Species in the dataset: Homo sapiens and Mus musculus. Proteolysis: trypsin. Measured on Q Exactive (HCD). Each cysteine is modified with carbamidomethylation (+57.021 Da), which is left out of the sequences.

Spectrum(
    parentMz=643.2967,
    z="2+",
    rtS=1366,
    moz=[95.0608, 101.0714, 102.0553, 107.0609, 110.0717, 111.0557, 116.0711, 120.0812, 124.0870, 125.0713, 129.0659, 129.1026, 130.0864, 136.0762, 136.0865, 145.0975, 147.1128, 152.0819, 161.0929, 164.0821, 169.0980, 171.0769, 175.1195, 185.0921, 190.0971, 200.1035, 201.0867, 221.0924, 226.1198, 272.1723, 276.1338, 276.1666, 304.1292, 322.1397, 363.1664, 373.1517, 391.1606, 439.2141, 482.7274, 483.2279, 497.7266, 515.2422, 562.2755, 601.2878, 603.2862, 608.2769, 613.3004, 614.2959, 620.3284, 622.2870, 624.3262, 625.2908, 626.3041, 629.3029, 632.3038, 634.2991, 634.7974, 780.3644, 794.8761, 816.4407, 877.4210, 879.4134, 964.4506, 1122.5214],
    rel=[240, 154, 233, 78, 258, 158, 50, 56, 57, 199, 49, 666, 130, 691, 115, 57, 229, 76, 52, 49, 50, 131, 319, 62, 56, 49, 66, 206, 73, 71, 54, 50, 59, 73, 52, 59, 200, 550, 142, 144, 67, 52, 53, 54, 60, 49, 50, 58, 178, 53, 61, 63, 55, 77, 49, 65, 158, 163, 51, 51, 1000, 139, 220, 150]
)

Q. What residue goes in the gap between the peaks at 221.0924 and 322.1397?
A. Gap: 101.0473 | Match: threonine (T) | Residue mass: 101.0477

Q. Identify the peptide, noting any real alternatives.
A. YGTSPCSSAVTR
Confidence: 99%

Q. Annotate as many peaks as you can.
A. 136.0762 is imm. Y, 175.1195 is y1, 185.0921 is int. SP, 221.0924 is b2, 276.1666 is y2, 304.1292 is b3-H2O, 322.1397 is b3, 391.1606 is b4-H2O, 439.2141 is y8 2+, 482.7274 is y9 2+, 483.2279 is y9 2+ isotope, 620.3284 is y6, 780.3644 is y7, 877.4210 is y8, 964.4506 is y9, 1122.5214 is y11

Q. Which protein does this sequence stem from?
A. Segment polarity protein dishevelled homolog DVL-1 (DVL1, O14640, Homo sapiens), residues 377 to 388.

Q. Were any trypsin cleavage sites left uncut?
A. Count: 0.

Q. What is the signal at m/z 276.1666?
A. The peak at m/z 276.1666 is the ion y2, which here means the last 2 residues (TR), charge 1+.